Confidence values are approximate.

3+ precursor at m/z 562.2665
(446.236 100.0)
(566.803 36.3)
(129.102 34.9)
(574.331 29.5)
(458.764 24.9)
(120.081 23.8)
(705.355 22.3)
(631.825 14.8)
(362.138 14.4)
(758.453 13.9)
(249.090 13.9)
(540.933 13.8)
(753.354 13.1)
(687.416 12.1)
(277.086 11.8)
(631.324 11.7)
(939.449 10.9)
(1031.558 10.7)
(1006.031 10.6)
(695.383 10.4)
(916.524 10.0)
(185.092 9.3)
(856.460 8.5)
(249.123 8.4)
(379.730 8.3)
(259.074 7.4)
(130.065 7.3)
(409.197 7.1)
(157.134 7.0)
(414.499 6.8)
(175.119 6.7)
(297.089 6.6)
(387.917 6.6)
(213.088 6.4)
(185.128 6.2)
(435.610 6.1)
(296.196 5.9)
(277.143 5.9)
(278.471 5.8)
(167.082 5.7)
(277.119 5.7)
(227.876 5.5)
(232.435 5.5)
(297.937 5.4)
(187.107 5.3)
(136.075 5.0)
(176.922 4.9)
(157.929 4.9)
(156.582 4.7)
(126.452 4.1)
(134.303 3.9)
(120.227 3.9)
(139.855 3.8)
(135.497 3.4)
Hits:
- M(ox)EFETDSAALKPSSR (confidence 99%)
Monoisotopic mass: 1683.7774 Da
Precursor mass error: +0.2 ppm
Bond coverage: 10 of 14
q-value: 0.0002
Species: Candidatus Thiodictyon
Fragment annotation: imm(F) at 120.081, int AL-CO at 157.134, int PS-H2O at 167.082, y(1)+ at 175.119, int PS at 185.092, int AL at 185.128, b(2)-CH4SO+ at 213.088, a(2)+ at 249.090, int EF-CO at 249.123, b(2)-H2O+ at 259.074, b(2)+ at 277.086, int EF at 277.119, y(7)++ at 379.730, y(4)+ at 446.236, y(9)++ at 458.764, precursor-CH4SO+++ at 540.933, y(11)++ at 566.803, y(5)+ at 574.331, y(12)++ at 631.324, y(12)++ 13C at 631.825, y(6)+ at 687.416, y(7)+ at 758.453, y(9)+ at 916.524, y(10)+ at 1031.558

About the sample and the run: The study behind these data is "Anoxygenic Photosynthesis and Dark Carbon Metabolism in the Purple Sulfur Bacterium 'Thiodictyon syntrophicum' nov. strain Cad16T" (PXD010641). Biological source: Candidatus Thiodictyon syntrophicum str. Cad16. Cell pellets lysed in sodium deoxycholate, sonicated, digested with iST kit; nanoLC C18 column, Q Exactive DDA, label-free quantification with MaxQuant. Sample conditions: strain: Cad16T; genome: GCA_002813775.1; material: cells from in situ dialysis bag culture; medium: autotrophic Pfennig's medium II; setting: Lake Cadagno chemocline, in situ. Digestion protease: trypsin. Instrument: Q Exactive (fragmentation by HCD).